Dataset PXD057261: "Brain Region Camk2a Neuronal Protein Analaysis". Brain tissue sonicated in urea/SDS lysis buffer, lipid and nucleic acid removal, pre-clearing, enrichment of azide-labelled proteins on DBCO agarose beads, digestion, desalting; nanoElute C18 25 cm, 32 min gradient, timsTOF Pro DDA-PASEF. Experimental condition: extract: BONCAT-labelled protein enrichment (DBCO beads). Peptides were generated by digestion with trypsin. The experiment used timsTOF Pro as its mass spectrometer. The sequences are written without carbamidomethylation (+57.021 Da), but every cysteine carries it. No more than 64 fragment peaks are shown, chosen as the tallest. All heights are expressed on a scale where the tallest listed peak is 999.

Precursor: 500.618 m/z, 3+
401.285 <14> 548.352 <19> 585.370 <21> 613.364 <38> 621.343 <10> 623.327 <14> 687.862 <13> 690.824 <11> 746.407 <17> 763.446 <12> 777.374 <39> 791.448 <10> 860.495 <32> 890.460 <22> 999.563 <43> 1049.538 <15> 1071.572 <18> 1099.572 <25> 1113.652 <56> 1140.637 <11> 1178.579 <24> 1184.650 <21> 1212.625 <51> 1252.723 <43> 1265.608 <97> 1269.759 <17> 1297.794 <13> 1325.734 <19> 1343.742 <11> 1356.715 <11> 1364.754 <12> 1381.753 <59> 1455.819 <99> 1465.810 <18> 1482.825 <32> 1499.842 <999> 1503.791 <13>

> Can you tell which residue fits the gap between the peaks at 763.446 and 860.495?
The two peaks differ by 97.049; this matches proline (P), residue mass 97.053.

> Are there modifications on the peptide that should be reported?
No, nothing to report.

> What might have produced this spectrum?
TERPRPNTFIIR
Confidence: very strong, 99%

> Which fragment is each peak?
401.285 y3 | 548.352 y4 | 763.446 y6 | 860.495 y7 | 1113.652 y9 | 1269.759 y10 | 1099.572 b9 | 1212.625 b10 | 1325.734 b11 | 746.407 y6-NH3 | 999.563 y8-NH3 | 1252.723 y10-NH3 | 1381.753 y11-NH3 | 623.327 b5-NH3 | 1071.572 a9 | 1184.650 a10 | 1499.842 p

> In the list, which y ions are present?
y3, y4, y6, y7, y9 and y10.

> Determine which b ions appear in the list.
b9, b10 and b11.

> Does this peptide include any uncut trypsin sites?
Missed sites: 0.